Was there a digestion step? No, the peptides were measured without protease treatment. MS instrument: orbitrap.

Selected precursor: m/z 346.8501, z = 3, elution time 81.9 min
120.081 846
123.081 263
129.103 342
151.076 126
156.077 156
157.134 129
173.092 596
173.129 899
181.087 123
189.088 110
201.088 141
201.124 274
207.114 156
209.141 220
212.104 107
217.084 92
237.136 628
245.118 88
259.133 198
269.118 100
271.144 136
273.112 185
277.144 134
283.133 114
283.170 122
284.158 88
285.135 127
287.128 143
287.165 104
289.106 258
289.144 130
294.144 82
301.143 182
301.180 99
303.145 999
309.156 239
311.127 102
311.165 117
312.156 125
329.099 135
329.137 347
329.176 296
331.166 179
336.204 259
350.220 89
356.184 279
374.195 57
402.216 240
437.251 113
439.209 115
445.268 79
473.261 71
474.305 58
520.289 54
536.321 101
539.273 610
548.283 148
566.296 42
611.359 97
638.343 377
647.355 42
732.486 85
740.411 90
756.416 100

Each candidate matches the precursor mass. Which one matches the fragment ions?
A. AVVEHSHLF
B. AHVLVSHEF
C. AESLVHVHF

AESLVHVHF, choice C. How many b and y ions does each candidate match? 1 for A, 0 for B and 5 for C.

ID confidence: firm
Peaks accounted for: 303.145 -> y2, 402.216 -> y3, 539.273 -> y4, 638.343 -> y5, 201.088 -> b2, 285.135 -> y2-H2O, 173.092 -> a2, 336.204 -> int(VHV), 350.220 -> int(LVH), 374.195 -> int(HVH), 437.251 -> int(SLVH), 473.261 -> int(VHVH), 120.081 -> F immonium